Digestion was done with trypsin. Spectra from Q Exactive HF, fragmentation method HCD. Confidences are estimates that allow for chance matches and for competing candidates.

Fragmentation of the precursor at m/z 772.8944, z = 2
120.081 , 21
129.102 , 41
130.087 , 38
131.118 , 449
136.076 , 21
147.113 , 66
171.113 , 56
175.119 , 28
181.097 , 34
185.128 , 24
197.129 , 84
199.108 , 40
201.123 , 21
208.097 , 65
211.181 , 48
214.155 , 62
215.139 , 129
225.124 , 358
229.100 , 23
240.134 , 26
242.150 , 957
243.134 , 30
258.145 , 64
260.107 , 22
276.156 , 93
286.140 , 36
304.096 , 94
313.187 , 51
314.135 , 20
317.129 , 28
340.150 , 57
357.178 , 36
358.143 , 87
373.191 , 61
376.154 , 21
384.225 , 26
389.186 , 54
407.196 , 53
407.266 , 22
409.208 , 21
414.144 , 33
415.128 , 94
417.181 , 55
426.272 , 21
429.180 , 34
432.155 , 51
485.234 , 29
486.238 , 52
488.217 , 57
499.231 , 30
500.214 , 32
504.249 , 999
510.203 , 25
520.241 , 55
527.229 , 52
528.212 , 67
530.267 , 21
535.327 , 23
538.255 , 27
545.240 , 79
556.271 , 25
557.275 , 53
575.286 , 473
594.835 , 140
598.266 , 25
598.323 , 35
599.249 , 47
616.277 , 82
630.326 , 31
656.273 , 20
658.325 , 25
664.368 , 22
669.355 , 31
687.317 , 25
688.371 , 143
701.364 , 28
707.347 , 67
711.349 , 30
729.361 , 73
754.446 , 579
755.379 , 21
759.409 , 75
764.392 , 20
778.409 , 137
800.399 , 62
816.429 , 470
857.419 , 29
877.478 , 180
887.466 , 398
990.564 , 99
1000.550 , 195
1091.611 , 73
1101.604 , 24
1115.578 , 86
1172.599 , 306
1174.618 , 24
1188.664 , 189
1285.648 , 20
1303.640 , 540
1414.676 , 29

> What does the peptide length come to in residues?
A total of 15 residues.

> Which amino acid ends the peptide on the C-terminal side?
Residue: lysine (K).

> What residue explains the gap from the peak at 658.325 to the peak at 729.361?
The observed gap, 71.036, agrees with the residue mass of alanine (A), 71.037.

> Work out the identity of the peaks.
ion	m/z
y1 +K	147.11
y2 +E	276.16
y3 +M	407.20
y4 +P	504.25
y5 +A	575.29
y6 +I	688.37
y7 +A	759.41
y8 +G	816.43
y9 +A	887.47
y10 +L	1000.55
y11 +D	1115.58
y12 +G	1172.60
y13 +M	1303.64
b2 +LQ	242.15
b3 +M	373.19
b5 +GD	545.24
b6 +L	658.33
b7 +A	729.36
b9 +GA	857.42
y1-H2O	129.10
y1-NH3	130.09
y2-H2O	258.15
y3-H2O	389.19
y4-H2O	486.24
y5-H2O	557.28
y14-NH3	1414.68
y14-H2O(2+)	707.35
b2-NH3	225.12
b5-H2O	527.23
b5-NH3	528.21
b7-H2O	711.35
a2	214.16
a6	630.33
a7	701.36
LA internal	185.13
PM internal	229.10
QM internal	260.11
GDL internal	286.14
MGD internal	304.10
LAGA internal	313.19
QMG internal	317.13
GDLA internal	357.18
PME internal	358.14
MGDL internal	417.18
APME internal	429.18
QMGD internal	432.16

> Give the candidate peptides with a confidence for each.
  LQMGDLAGAIAPMEK (prob. 0.99)
Probably mixed in: ELDPTLVNEQFLK (2+), giving b2 243.13, y3 407.27, y4 535.33, y5 664.37, y6 778.41, y7 877.48, y8 990.56, y9 1091.61, y10 1188.66